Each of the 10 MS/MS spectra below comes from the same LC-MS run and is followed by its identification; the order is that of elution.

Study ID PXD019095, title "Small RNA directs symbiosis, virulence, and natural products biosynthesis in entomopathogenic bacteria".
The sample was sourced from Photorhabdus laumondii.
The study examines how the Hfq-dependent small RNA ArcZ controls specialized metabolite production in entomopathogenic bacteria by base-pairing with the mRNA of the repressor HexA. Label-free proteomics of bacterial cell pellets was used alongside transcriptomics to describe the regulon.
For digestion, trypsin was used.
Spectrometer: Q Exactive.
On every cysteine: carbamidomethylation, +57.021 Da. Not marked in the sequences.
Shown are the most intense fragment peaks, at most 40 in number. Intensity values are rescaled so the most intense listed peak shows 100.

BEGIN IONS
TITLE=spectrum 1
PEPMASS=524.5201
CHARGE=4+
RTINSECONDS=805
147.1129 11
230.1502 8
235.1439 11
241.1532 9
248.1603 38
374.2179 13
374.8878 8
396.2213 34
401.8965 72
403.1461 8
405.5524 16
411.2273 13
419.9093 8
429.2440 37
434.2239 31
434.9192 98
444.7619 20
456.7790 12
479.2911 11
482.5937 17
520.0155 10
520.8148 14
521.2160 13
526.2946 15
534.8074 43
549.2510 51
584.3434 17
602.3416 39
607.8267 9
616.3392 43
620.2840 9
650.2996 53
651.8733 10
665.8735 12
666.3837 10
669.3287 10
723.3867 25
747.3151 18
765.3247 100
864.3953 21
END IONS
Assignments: y7 765.3247, y6 650.2996, y5 549.2510, b10^2 616.3392, b9^2 534.8074, y2 248.1603, y4 434.2239, b12^2 723.3867, y8 864.3953, y7-H2O 747.3151, b12^3 482.5937, b9-NH3^2 526.2946, b10^3 411.2273, b11^2 665.8735, y1 147.1129, parent-H2O^4 520.0155, b11^2 13C 666.3837, b4^2 241.1532, b10-NH3^2 607.8267, internal-TN(deam)GE 403.1461, y2-H2O 230.1502
Likeliest peptide: RPARPAKYQYVDTN(deam)GETK
ID confidence: 99%
Alternative assignments: nothing close
Calculated monoisotopic mass: 2094.0494 Da
Measured neutral mass: 2094.051 Da

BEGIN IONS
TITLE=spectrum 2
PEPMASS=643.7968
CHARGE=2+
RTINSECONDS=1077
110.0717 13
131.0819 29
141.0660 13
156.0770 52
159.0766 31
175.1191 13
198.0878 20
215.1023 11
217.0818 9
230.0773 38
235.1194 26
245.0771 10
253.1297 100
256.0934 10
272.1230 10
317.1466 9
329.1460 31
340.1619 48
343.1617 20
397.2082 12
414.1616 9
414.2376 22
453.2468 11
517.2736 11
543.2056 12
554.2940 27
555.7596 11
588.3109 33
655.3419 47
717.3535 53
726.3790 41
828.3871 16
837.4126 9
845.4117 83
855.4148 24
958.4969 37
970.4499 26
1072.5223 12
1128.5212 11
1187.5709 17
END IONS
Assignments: y2 253.1297, y1 156.0770, y3 340.1619, y6 655.3419, y7 726.3790, b2 159.0766, a2 131.0819, y5 554.2940, y9 970.4499, y2-H2O 235.1194, y8 855.4148, b3-H2O 198.0878, H immonium 110.0717, b2-H2O 141.0660, b6-H2O 543.2056, y4 453.2468, y11 1128.5212, y11-H2O^2 555.7596, internal-DE 245.0771, b5-H2O 414.1616, b4 317.1466, internal-TD 217.0818, y8-H2O 837.4126
Likeliest peptide: ASGTDEATTLSPH
ID confidence: 99%
Alternative assignments: nothing close
Calculated monoisotopic mass: 1285.5786 Da
Measured neutral mass: 1285.579 Da

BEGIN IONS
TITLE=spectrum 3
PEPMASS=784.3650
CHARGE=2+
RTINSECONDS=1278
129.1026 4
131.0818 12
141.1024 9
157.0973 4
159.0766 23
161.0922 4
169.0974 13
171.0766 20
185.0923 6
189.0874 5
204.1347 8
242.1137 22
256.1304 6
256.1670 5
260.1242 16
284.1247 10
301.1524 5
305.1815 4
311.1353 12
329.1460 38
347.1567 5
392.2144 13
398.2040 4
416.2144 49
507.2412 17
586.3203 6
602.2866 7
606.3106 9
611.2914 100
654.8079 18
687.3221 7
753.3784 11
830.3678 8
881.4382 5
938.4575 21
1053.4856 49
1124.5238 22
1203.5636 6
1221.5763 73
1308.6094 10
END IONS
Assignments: y12^2 611.2914, y12 1221.5763, y10 1053.4856, b4-H2O 329.1460, b2 159.0766, y11 1124.5238, b3-H2O 242.1137, y9 938.4575, internal-TS-H2O 171.0766, y13^2 654.8079, y5 507.2412, b3 260.1242, y4 392.2144, internal-PA 169.0974, a2 131.0818, y7 753.3784, internal-PAN(deam) 284.1247, y13 1308.6094, internal-PA-CO 141.1024, y6 606.3106, y2 204.1347, y12-H2O^2 602.2866, internal-SP 185.0923, y12-H2O 1203.5636, internal-SPA 256.1304, b4 347.1567, internal-TS 189.0874, y8 881.4382, internal-TS-CO 161.0922, y3 305.1815, internal-SP-CO 157.0973, y1-H2O 129.1026
Likeliest peptide: SATSPAN(deam)GQFVDSTGK
ID confidence: 99%
Alternative assignments: nothing close
Calculated monoisotopic mass: 1566.7162 Da
Measured neutral mass: 1566.715 Da

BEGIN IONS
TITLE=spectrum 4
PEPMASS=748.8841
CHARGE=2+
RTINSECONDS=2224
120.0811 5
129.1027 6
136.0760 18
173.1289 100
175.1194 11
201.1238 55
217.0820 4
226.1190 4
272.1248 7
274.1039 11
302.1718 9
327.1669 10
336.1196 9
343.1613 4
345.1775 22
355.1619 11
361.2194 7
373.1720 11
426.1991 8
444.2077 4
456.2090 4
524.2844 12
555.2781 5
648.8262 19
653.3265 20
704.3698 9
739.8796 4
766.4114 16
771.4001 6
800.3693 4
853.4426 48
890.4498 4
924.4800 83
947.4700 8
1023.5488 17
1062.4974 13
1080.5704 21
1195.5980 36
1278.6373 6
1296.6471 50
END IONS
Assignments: a2 173.1289, y8 924.4800, b2 201.1238, y12 1296.6471, y7 853.4426, y11 1195.5980, y10 1080.5704, y5 653.3265, y12^2 648.8262, Y immonium 136.0760, y9 1023.5488, y6 766.4114, y4 524.2844, internal-TN(deam)G 274.1039, internal-VTN(deam)G 373.1720, y1 175.1194, b3 302.1718, y3 361.2194, internal-N(deam)GV 272.1248, y12-H2O 1278.6373, b6-H2O 555.2781, b5-H2O 456.2090, internal-N(deam)GVA 343.1613, parent-H2O^2 739.8796, internal-TN(deam) 217.0820
Likeliest peptide: TVTN(deam)GVASIEYSVR
ID confidence: 99%
Alternative assignments: nothing close
Calculated monoisotopic mass: 1495.7518 Da
Measured neutral mass: 1495.754 Da

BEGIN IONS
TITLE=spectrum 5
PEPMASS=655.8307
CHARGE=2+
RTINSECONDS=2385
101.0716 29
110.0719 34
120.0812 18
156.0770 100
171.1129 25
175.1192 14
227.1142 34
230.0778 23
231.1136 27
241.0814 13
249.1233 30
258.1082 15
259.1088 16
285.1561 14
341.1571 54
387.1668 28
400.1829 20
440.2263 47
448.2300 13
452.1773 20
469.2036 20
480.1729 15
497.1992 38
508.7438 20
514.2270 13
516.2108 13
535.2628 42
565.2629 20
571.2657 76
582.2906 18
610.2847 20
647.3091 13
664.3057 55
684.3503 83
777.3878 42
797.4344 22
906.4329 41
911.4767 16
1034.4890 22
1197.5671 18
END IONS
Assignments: y1 156.0770, y6 684.3503, y5 571.2657, y3 341.1571, y4 440.2263, b5-NH3 497.1992, y2 227.1142, H immonium 110.0719, internal-MV 231.1136, b2 171.1129, internal-ND 230.0778, y7 797.4344, b6-NH3 610.2847, b4 400.1829, y11 1197.5671, y8 911.4767, b3 285.1561, b5 514.2270
Likeliest peptide: IGNDNLLMVNAH
ID confidence: 99%
Alternative assignments: nothing close
Calculated monoisotopic mass: 1309.6449 Da
Measured neutral mass: 1309.647 Da

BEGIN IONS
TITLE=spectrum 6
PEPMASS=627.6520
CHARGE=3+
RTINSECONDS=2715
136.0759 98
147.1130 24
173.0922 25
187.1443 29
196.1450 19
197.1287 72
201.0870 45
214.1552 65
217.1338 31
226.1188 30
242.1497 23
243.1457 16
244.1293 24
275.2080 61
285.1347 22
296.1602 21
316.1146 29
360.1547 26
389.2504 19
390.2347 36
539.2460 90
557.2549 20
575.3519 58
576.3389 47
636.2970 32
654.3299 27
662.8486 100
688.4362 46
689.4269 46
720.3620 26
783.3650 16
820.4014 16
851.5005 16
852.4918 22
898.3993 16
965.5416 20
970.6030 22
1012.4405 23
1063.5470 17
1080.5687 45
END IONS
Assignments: y11^2 662.8486, Y immonium 136.0759, b5-H2O 539.2460, a2 214.1552, y2 275.2080, y5 575.3519, y6 688.4362, y9 1080.5687, internal-AE 201.0870, b6-H2O 636.2970, internal-AED 316.1146, y12^2 720.3620, internal-DPF 360.1547, internal-AE-CO 173.0922, y1 147.1130, b9-H2O 1012.4405, b2 242.1497, b3-NH3 296.1602, y8 965.5416, b5 557.2549, y3 389.2504, y9-NH3 1063.5470, y7 851.5005, b7-H2O 783.3650, internal-NK 243.1457, b8-H2O 898.3993, y14^2 820.4014
Likeliest peptide: QLAEDPFN(deam)NYLSVNKK
ID confidence: 85%
Alternative assignments: QLAEDPFNN(deam)YLSVNKK [5%]; QLAEDPFNNYLSVN(deam)KK [5%]
Calculated monoisotopic mass: 1879.9316 Da
Measured neutral mass: 1879.934 Da

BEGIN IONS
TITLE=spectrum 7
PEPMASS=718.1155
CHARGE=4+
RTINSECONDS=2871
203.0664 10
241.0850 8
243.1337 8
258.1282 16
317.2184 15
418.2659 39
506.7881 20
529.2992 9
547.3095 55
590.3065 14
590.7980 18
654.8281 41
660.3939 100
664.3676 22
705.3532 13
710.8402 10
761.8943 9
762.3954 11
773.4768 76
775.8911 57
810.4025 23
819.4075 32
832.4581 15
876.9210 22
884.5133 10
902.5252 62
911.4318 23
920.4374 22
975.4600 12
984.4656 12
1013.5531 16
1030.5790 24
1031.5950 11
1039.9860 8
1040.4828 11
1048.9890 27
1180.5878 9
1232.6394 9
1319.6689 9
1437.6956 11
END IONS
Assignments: y6 660.3939, y7 773.4768, y8 902.5252, b13^2 775.8911, y5 547.3095, b11^2 654.8281, y4 418.2659, b14^2 819.4075, b18^2 1048.9890, y9 1030.5790, b16-H2O^2 911.4318, b14-H2O^2 810.4025, b16^2 920.4374, b5 664.3676, b15^2 876.9210, y9-H2O^2 506.7881, b10^2 13C 590.7980, y9-NH3 1013.5531, b7 832.4581, y3 317.2184, b10^2 590.3065, b17^2 984.4656, b17-H2O^2 975.4600, b18-NH3^2 1040.4828, b12 1437.6956, y9 13C 1031.5950, y8-H2O 884.5133, b12-NH3^2 710.8402, internal-SN(deam) 203.0664, y5-H2O 529.2992, y12 1319.6689, y11 1232.6394, b18-H2O^2 1039.9860, internal-EL 243.1337
Likeliest peptide: WAIHRPAPSYEELSN(deam)SQELLETGIK
ID confidence: 99%
Alternative assignments: nothing close
Calculated monoisotopic mass: 2868.4294 Da
Measured neutral mass: 2868.433 Da

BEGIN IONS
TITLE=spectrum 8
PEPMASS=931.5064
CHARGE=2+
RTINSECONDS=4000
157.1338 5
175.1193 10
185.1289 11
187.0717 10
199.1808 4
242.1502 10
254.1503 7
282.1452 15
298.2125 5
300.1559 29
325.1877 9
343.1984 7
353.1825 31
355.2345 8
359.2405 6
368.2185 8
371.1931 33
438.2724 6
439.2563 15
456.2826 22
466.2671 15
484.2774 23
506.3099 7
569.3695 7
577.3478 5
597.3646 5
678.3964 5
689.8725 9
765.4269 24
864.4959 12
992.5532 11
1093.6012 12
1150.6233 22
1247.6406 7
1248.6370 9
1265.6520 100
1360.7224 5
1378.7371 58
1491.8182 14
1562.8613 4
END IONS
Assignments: y12 1265.6520, y13 1378.7371, b4 371.1931, b4-H2O 353.1825, b3 300.1559, y7 765.4269, b5 484.2774, a5 456.2826, y11 1150.6233, b3-H2O 282.1452, b5-H2O 466.2671, y14 1491.8182, y8 864.4959, y10 1093.6012, y9 992.5532, internal-LA 185.1289, b2 187.0717, internal-GLA 242.1502, y1 175.1193, y12-H2O 13C 1248.6370, y13^2 689.8725, internal-GLAL 355.2345, y12-H2O 1247.6406, y4 506.3099, a6 569.3695, a4 343.1984, y3 359.2405, y13-H2O 1360.7224, b6 597.3646, y5 577.3478, internal-LAL 298.2125, internal-LA-CO 157.1338, y6 678.3964, y15 1562.8613
Likeliest peptide: EGLALLN(deam)GTQVSTAFALR
ID confidence: 99%
Alternative assignments: nothing close
Calculated monoisotopic mass: 1860.9945 Da
Measured neutral mass: 1860.998 Da

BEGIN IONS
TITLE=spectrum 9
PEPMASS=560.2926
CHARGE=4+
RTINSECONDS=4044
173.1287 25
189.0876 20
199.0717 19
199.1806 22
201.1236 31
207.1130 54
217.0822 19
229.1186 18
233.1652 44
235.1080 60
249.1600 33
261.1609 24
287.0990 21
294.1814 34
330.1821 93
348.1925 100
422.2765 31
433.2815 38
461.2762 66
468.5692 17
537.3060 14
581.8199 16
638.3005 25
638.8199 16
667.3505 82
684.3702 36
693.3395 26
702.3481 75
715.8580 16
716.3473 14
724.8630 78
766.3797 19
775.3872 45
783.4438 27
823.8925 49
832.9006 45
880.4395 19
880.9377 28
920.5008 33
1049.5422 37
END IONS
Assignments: b3 348.1925, b3-H2O 330.1821, y11^2 667.3505, y12^2 724.8630, b4 461.2762, internal-SF 235.1080, internal-SF-CO 207.1130, y14-H2O^2 823.8925, y13^2 775.3872, y14^2 832.9006, internal-FL-CO 233.1652, a4 433.2815, y8 1049.5422, y5 684.3702, y2 294.1814, y7 920.5008, y3 422.2765, b2 201.1236, y15-NH3^2 880.9377, y6 783.4438, a2 173.1287, internal-FL 261.1609, internal-N(deam)GN 287.0990, internal-DT-CO 189.0876, internal-DT 217.0822, internal-DT-H2O 199.0717, y15-H2O^2 880.4395, y13-H2O^2 766.3797, internal-ID 229.1186, y9^2 581.8199, y12-H2O^2 715.8580, y12-NH3^2 716.3473, y4 537.3060
Likeliest peptide: ISFLIDTN(deam)GNIEHVFDKFK
ID confidence: 99%
Alternative assignments: nothing close
Calculated monoisotopic mass: 2237.1368 Da
Measured neutral mass: 2237.141 Da

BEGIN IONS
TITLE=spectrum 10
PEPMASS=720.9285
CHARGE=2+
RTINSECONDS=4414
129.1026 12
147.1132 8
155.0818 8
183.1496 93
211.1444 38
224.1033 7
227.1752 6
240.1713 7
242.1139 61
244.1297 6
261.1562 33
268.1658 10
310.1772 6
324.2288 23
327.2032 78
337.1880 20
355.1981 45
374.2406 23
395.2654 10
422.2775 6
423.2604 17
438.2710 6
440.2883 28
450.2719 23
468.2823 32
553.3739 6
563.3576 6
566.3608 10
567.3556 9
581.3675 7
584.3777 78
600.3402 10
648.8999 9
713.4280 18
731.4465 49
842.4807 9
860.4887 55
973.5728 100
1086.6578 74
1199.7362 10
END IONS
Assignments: y8 973.5728, internal-PI-CO 183.1496, y5 584.3777, a4 327.2032, y9 1086.6578, b3 242.1139, y7 860.4887, y6 731.4465, b4 355.1981, internal-PI 211.1444, y2 261.1562, b5 468.2823, a5 440.2883, b5-H2O 450.2719, internal-PIL 324.2288, y3 374.2406, b4-H2O 337.1880, internal-PILLEF 713.4280, y1-H2O 129.1026, internal-PILLE 566.3608, y10 1199.7362, internal-GPI 268.1658, y5-NH3 567.3556, y7-H2O 842.4807, y11^2 648.8999, y1 147.1132, internal-GP 155.0818, b6 581.3675, b3-H2O 224.1033, b6-H2O 563.3576, internal-IL 227.1752, internal-PLLN 438.2710, a6 553.3739, y2-NH3 244.1297
Likeliest peptide: SGPILLEFPLLNK
ID confidence: 99%
Alternative assignments: nothing close
Calculated monoisotopic mass: 1439.8388 Da
Measured neutral mass: 1439.842 Da